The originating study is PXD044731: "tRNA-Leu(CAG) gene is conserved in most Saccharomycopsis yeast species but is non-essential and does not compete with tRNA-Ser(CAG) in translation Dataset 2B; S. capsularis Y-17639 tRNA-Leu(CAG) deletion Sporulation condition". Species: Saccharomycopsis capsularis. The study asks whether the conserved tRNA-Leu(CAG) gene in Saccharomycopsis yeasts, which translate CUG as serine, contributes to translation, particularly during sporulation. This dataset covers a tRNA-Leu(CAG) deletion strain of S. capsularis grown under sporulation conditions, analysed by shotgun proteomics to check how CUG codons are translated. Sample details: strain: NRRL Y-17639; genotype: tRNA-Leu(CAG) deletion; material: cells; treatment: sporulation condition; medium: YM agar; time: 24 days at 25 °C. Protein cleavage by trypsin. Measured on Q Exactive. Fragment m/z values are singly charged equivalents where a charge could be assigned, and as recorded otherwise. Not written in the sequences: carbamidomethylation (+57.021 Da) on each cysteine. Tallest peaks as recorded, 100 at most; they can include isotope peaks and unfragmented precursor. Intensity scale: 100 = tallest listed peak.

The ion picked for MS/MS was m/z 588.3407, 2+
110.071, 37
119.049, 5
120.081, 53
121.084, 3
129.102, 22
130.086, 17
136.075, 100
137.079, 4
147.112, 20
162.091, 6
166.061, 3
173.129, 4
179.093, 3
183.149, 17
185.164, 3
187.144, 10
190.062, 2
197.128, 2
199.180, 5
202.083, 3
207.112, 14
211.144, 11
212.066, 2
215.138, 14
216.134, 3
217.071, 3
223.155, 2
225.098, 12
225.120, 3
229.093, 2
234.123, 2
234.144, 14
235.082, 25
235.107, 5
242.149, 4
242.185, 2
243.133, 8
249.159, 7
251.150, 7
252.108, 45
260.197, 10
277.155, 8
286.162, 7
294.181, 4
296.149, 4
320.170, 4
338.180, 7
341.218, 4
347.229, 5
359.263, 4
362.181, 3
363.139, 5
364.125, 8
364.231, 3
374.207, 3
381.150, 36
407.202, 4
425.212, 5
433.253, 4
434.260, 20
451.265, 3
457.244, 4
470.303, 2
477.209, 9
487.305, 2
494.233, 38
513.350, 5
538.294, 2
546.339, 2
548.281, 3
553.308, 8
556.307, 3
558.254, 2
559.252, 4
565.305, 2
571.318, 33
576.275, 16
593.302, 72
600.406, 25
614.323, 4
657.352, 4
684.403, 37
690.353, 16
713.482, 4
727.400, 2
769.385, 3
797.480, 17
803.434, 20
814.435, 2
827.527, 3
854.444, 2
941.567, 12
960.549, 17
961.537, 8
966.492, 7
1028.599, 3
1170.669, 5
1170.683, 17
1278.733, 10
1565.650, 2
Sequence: FSNNILQVLK, probability 99%
PTMs: none
Calculated mass: 1174.6710 Da
Precursor mass error: -3.5 ppm
Bond coverage: 8 of 9
From protein: Vesicular-fusion protein SEC18 (DASC09_009530, A0AAV5QHJ7)
Protein positions: 650-659
Order taken from the database: L6-Q7
Annotation: Imm-F (120.081) | Imm-F iso1 (121.084) | y1-H2O (129.102) | y1-NH3 (130.086) | y1 (147.112) | a2 (207.112) | b2 (235.107) | y2-H2O (242.185) | y2 (260.197) | y3 (359.263) | y4-NH3 (470.303) | a5 (548.281) | b5-H2O (558.254) | b5-NH3 (559.252) | b5 (576.275) | y5 (600.406) | y6 (713.482) | y7 (827.527) | y8 (941.567) | y9 (1028.599)